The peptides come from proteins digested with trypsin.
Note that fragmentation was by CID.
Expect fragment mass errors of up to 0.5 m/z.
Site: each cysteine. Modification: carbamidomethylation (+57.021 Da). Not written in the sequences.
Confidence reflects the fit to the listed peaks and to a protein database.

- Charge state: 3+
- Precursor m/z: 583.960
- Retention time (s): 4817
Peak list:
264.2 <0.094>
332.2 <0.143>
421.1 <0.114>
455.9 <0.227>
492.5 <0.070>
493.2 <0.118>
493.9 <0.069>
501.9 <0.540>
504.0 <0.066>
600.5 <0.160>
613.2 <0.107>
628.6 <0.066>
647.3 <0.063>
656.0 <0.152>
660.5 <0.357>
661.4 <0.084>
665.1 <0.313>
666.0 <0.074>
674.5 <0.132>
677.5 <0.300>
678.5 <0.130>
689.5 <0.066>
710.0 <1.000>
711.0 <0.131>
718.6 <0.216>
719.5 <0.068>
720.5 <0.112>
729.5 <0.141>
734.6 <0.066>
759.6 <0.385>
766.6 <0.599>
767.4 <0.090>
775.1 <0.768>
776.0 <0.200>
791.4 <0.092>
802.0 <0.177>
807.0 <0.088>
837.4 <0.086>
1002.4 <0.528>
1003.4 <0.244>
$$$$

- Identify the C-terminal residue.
  Lysine, K.

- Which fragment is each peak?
  y5 (689.5) | y8 (1002.4) | y8^2+ (501.9) | y11^2+ (660.5) | y12^2+ (710.0) | y13^2+ (766.6) | y14^2+ (802.0) | b3 (332.2) | b6 (677.5) | b12-H2O^2+ (647.3) | b6 isotope (678.5) | y8 isotope (1003.4)

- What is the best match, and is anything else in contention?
  M(ox)AIVM(ox)VAPTDHLYEK (confidence 99%)

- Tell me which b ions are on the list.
  b3 and b6.